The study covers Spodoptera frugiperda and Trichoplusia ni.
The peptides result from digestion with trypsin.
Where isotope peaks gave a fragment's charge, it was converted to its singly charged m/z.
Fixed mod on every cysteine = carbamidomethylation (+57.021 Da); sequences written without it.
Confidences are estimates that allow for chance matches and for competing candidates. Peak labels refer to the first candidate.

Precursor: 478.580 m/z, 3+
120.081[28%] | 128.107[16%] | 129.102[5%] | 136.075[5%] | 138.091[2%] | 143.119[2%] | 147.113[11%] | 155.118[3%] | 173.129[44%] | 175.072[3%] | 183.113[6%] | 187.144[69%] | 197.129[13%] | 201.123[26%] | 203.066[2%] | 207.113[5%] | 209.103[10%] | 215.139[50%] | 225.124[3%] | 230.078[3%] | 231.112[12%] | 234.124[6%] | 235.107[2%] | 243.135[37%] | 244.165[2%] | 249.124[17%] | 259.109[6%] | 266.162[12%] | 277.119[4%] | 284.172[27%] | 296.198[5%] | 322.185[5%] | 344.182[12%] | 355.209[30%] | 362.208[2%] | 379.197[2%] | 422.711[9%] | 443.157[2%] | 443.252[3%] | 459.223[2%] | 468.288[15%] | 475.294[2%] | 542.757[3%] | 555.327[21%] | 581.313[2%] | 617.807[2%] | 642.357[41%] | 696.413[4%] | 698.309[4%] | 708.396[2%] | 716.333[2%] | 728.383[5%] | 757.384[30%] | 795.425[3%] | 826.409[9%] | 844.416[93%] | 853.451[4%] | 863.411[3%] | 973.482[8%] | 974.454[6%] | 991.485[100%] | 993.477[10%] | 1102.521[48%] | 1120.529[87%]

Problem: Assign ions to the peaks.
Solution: 147.11 y1, 284.17 y2, 355.21 y3, 555.33 y5, 642.36 y6, 757.38 y7, 379.20 y7²⁺, 844.42 y8, 422.71 y8²⁺, 991.49 y9, 1120.53 y10, 201.12 b2, 443.25 b4, 129.10 y1-H2O, 266.16 y2-H2O, 826.41 y8-H2O, 973.48 y9-H2O, 974.45 y9-NH3, 1102.52 y10-H2O, 183.11 b2-H2O, 296.20 b3-H2O, 173.13 a2, 175.07 internal-SS, 187.14 internal-TI-CO, 197.13 internal-TI-H2O, 203.07 internal-SD, 207.11 internal-FS-CO, 209.10 internal-AH, 215.14 internal-TI, 225.12 internal-IE-H2O, 235.11 internal-FS, 243.14 internal-IE, 249.12 internal-EF-CO, 259.11 internal-EF-H2O, 277.12 internal-EF, 322.19 internal-IAH, 344.18 internal-TIE, 120.08 immonium F

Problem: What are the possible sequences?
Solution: VTIEFSDSSIAHK (almost certain)

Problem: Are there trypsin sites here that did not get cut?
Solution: No.

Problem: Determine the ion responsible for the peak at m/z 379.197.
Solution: mz=379.197; ion=y7²⁺; description=the last 7 residues (DSSIAHK), charge 2+

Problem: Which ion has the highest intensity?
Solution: The ion observed at m/z 991.485 is y9. It represents the last 9 residues (FSDSSIAHK), charge 1+.